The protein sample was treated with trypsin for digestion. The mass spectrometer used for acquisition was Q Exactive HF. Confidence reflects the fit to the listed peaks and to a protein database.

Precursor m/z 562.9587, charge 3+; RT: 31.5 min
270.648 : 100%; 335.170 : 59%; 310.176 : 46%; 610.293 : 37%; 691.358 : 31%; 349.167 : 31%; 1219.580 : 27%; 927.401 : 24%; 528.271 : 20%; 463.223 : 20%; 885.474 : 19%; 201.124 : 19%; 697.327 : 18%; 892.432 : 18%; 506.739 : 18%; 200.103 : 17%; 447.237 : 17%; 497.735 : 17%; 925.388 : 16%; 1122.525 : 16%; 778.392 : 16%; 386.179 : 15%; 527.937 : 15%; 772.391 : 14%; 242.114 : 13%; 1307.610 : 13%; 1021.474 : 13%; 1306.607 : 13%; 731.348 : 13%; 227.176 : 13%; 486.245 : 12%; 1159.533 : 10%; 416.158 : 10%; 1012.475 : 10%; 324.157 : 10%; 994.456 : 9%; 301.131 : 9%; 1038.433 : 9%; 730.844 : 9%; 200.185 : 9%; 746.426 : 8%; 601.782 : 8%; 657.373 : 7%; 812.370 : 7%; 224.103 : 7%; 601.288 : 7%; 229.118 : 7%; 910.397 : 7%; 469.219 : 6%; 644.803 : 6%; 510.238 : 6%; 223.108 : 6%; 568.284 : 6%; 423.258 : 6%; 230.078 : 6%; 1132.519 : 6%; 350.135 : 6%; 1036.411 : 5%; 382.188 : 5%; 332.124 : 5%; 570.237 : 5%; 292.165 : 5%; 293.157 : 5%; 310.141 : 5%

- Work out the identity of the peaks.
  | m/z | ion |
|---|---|
| 310.176 | y(2) +YK |
| 447.237 | y(3) +H |
| 691.358 | y(5) +PF |
| 778.392 | y(6) +S |
| 892.432 | y(7) +N |
| 1021.474 | y(8) +E |
| 1122.525 | y(9) +T |
| 1219.580 | y(10) +P |
| 610.293 | y(10)++ |
| 1306.607 | y(11) +S |
| 730.844 | y(13)++ +GP |
| 227.176 | b(2) +LI |
| 292.165 | y(2)-H2O |
| 601.288 | y(10)-H2O++ |
| 601.782 | y(10)-NH3++ |
| 644.803 | y(11)-H2O++ |
| 224.103 | internal GPS-H2O |
| 242.114 | internal GPS |
| 382.188 | internal PFH |
| 469.219 | internal SPFH |
| 731.348 | y(13)++ 13C |
| 1307.610 | y(11) 13C |

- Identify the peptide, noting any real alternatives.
  LIGPSPTENSPFHYK (prob. 99%)

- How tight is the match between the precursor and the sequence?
  Taking 562.9544 as the calculated m/z, the error equals +7.7 ppm.